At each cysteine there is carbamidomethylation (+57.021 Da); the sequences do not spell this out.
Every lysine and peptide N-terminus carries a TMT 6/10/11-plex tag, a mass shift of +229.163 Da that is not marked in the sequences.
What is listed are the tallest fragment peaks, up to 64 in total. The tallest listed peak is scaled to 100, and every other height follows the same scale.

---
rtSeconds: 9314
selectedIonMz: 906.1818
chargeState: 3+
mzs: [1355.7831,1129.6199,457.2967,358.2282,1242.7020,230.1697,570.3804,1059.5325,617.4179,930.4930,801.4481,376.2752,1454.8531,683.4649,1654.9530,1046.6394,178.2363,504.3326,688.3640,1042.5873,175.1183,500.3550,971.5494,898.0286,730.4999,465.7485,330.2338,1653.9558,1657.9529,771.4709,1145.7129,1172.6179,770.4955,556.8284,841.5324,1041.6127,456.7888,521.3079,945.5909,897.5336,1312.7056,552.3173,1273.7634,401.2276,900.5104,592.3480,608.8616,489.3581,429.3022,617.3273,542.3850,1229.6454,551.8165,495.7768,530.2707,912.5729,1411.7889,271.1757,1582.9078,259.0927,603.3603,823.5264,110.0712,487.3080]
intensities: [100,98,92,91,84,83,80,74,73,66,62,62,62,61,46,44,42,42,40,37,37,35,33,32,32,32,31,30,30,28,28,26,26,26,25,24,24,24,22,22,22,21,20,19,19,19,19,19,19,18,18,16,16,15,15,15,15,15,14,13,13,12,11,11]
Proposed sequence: CLNALEELGTLQVTSQILQK (99%)
Mods: only the fixed ones
Chemical formula: C113[13C]8H208N28[15N]2O37S
Intensity explained: 33%
Backbone bonds with an ion: 15 of 19
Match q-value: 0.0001
Protein's organism: Felis catus
Measured neutral mass: 2715.524 Da
Order taken from the database: C1-N3, T10-L11, S15-Q16
Peak annotations: 376.2752 y1, 504.3326 y2, 617.4179 y3, 730.4999 y4, 945.5909 y6, 1046.6394 y7, 1145.7129 y8, 1273.7634 y9, 617.3273 b3, 688.3640 b4, 801.4481 b5, 930.4930 b6, 1059.5325 b7, 1172.6179 b8, 1229.6454 b9, 487.3080 y2-NH3, 841.5324 y5-NH3, 900.5104 prec-NH3^3, 230.1697 cleaved tag

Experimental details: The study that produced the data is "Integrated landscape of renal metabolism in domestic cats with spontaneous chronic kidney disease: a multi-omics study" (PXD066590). The sample derives from Felis catus. Sample details: material: kidney medulla. Digestion of the proteins employed trypsin. The spectra were recorded on Orbitrap Fusion Lumos.